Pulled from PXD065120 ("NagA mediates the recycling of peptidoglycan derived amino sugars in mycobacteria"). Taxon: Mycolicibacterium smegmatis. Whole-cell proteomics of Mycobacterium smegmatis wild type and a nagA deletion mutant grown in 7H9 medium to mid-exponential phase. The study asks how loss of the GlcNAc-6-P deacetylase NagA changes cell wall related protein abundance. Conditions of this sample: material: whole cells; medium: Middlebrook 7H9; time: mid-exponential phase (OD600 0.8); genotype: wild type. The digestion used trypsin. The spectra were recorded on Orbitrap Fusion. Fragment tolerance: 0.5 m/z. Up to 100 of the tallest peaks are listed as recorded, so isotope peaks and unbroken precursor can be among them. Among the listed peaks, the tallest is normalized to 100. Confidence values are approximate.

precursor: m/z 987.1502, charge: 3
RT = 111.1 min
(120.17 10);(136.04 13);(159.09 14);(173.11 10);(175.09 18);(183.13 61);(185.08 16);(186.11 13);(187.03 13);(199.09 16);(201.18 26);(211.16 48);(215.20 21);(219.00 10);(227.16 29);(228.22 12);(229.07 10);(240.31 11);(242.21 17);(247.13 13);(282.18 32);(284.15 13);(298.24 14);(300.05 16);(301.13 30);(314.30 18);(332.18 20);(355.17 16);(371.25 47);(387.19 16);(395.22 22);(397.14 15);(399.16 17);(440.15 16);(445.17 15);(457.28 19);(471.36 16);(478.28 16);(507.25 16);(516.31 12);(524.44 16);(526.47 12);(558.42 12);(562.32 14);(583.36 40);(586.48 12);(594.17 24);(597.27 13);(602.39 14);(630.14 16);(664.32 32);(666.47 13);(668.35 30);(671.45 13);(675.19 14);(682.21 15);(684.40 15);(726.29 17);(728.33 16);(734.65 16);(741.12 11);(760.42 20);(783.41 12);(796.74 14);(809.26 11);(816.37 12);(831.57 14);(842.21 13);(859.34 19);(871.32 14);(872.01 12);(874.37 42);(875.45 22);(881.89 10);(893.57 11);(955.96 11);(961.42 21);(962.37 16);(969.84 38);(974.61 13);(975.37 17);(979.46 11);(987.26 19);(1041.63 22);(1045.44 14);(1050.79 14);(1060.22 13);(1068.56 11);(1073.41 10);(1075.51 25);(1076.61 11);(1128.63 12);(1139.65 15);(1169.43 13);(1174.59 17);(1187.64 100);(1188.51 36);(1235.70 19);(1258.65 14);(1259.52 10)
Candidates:
* DGQVGFAALDVFAAEPLAPESPLWSDEK (confident, 99%)
PTMs: none
Molecular formula: C135H199N31O44
Calculated mass: 2958.4287 Da
Share of listed intensity explained: 26%
Protein: D-isomer specific 2-hydroxyacid dehydrogenase, NAD-binding (MSMEG_3422, A0QXT8)
Location: 271-298
Protein's organism: Mycolicibacterium smegmatis
Measured neutral mass: 2958.429 Da
Residues whose order the peaks leave open: D1-G2, V4-G5, F6-A7, A8-L9, V11-L17, P19-E20, P22-L23, S25-K28
Peak identities: y4 478.28, y5 664.32, y7 874.37, y8 961.42, y10 1187.64, y11 1258.65, b2 173.11, b3 301.13, b5 457.28, b7 675.19, b9 859.34, b10 974.61, b5-NH3 440.15, b8-H2O 728.33, b11 or y9-NH3 1073.41, imm F 120.17, imm W 159.09, y7 M+1 875.45, y8 M+1 962.37, y10 M+1 1188.51, y11 M+1 1259.52